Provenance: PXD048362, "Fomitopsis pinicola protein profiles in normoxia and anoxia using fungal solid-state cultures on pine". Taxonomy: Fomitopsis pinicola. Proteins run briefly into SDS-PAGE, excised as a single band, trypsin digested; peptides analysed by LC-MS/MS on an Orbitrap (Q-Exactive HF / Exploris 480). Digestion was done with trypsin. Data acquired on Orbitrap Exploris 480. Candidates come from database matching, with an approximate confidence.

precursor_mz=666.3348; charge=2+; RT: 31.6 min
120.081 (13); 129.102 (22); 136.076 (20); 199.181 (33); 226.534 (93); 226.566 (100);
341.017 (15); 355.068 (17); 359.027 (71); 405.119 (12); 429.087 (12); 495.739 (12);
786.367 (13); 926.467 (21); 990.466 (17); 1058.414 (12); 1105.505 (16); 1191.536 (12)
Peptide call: IIDPSM[Oxidation]AQGVER (low, 60%)
Measured neutral mass: 1330.655 Da
Annotated peaks:
120.081 (13) <?>; 129.102 (22) <?>; 136.076 (20) <?>; 199.181 (33) <a2>; 226.534 (93) <?>; 226.566 (100) <?>;
341.017 (15) <?>; 355.068 (17) <?>; 359.027 (71) <?>; 405.119 (12) <?>; 429.087 (12) <?>; 495.739 (12) <y9 2+>;
786.367 (13) <?>; 926.467 (21) <y9-CH4SO>; 990.466 (17) <y9>; 1058.414 (12) <?>; 1105.505 (16) <y10>; 1191.536 (12) <?>